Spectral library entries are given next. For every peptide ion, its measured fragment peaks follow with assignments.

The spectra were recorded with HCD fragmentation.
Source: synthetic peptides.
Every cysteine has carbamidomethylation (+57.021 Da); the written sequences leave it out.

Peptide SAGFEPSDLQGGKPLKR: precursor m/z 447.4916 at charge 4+
<pre>
120.0810[1829] = immonium F
129.1024[1473]
131.0817[5117] = a2+
147.1128[287]
159.0766[2686] = b2+
175.1190[873] = y1+
177.1023[4199] = GF-CO internal
183.1493[305]
186.1238[257] = GK internal
199.1805[402]
201.1234[364]
205.0972[2460] = GF internal
209.0922[253]
216.0980[873] = b3+
242.1496[248] = LQ internal
249.1234[327] = FE-CO internal
257.1789[357] = y4++
276.1338[234] = AGF internal
277.1183[467] = FE internal
282.1083[427] = PSD-H2O internal
289.5114[337]
300.1189[911] = PSD internal
332.8822[395] = y9+++
334.1399[760] = GFE internal
335.1712[1224] = a4+
363.1663[914] = b4+
378.2480[3777] = y7++
411.1516[383]
426.5823[392]
432.5861[4927] = y12+++
433.2728[1123]
433.7646[3215] = y8-NH3++
442.2774[2883] = y8++
463.5930[611]
464.2144[419] = a5+
469.5965[1306]
474.1988[529] = b5-H2O+
481.3026[226]
492.2092[1794] = b5+
498.8196[2284] = y9++
513.3508[2245] = y4+
537.6261[226]
541.2612[324] = PSDLQ internal
547.8204[343] = y10-NH3++
556.3330[3950] = y10++
563.3357[489]
565.3278[702]
590.8446[526] = y11-H2O++
599.8492[3491] = y11++
604.8416[1262]
613.8608[283]
620.8498[351]
621.8674[377]
639.3701[2230] = y12-H2O++
648.3754[10000] = y12++
666.3465[296]
694.8851[438]
695.3836[439]
703.8919[2360] = y13-H2O++
712.8965[1370] = y13++
755.4893[912] = y7+
773.3102[343] = b8-H2O+
791.3213[884] = b8+
883.5498[303] = y8+
</pre>
Reliability: 99%